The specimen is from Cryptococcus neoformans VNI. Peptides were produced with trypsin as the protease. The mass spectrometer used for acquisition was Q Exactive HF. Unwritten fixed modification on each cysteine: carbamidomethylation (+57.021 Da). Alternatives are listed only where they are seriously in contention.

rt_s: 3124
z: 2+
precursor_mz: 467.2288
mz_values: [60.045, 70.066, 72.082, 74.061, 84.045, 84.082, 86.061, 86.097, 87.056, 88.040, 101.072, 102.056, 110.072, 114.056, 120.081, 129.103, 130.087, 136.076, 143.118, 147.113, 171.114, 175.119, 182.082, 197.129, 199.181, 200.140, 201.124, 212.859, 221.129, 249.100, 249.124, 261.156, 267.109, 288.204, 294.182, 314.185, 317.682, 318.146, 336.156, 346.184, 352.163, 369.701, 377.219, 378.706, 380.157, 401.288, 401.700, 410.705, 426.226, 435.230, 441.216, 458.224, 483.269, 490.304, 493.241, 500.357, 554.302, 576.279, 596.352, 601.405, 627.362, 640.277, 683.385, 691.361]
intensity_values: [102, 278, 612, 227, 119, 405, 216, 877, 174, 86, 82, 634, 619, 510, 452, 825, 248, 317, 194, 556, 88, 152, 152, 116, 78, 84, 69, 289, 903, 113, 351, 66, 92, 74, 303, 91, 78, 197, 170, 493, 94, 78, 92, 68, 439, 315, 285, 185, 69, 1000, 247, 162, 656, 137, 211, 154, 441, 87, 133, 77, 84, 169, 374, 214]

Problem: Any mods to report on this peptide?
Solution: Yep: acetylation on the N-terminus and oxidation on M5.

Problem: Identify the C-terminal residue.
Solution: Lysine [K].

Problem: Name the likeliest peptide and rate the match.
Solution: [Acetyl]-AEHLM[Oxidation]FK [99%]

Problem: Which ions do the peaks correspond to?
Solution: 147.113 (y1); 294.182 (y2); 441.216 (y3); 554.302 (y4); 691.361 (y5); 346.184 (y5^2+); 410.705 (y6^2+); 114.056 (b1); 380.157 (b3); 493.241 (b4); 640.277 (b5); 129.103 (y1-H2O); 130.087 (y1-NH3); 377.219 (y3-CH4SO); 490.304 (y4-CH4SO); 627.362 (y5-CH4SO); 314.185 (y5-CH4SO^2+); 378.706 (y6-CH4SO^2+); 401.700 (y6-H2O^2+); 576.279 (b5-CH4SO); 86.061 (a1); 352.163 (a3); 435.230 (prec-CH4SO^2+); 458.224 (prec-H2O^2+); 84.045 (immonium E-H2O); 84.082 (immonium K-NH3); 86.097 (immonium L/I); 102.056 (immonium E); 110.072 (immonium H); 120.081 (immonium F)

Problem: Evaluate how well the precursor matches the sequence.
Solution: The deviation from the calculated m/z of 467.2286 is +0.5 ppm.

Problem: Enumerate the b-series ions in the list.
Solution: b1, b3, b4 and b5.

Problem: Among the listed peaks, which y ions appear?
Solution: y1, y2, y3, y4, y5 and y6.

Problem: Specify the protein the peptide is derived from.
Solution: Guanine nucleotide-binding protein subunit beta-like protein (CNAG_05465, J9W3X8), residues 2 to 8.